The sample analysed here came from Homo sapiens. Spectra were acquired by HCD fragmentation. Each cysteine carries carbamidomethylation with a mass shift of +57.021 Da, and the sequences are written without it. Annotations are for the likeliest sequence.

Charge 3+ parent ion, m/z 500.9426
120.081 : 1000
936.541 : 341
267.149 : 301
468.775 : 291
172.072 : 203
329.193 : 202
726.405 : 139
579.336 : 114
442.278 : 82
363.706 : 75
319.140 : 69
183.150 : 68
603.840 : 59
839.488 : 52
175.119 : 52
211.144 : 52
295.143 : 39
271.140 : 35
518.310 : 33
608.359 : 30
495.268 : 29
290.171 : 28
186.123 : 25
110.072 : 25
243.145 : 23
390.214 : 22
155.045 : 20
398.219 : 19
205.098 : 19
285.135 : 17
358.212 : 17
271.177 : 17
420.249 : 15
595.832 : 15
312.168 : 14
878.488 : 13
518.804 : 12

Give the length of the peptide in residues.
It contains 13 residues.

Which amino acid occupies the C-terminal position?
Arginine, i.e. R.

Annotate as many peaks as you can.
110.072 imm(H); 120.081 imm(F); 172.072 GN internal; 175.119 y1; 183.150 PI-CO internal; 205.098 FG internal; 211.144 PI internal; 267.149 a2; 271.140 GNV internal; 285.135 FH internal; 290.171 y5++; 295.143 b2; 312.168 y3-NH3; 319.140 FGN internal; 329.193 y3; 358.212 PIF internal; 363.706 y6++; 398.219 IFH internal; 420.249 y7++; 442.278 y4; 468.775 y8++; 495.268 precursor-NH3+++; 518.310 y9++; 579.336 y5; 603.840 y11++; 608.359 PIFHI internal; 726.405 y6; 839.488 y7; 936.541 y8

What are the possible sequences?
#1 FFGNVPIFHIPGR	firm

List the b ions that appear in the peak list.
b2.

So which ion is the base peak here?
The ion observed at m/z 120.081 is imm(F). It represents the immonium ion of phenylalanine.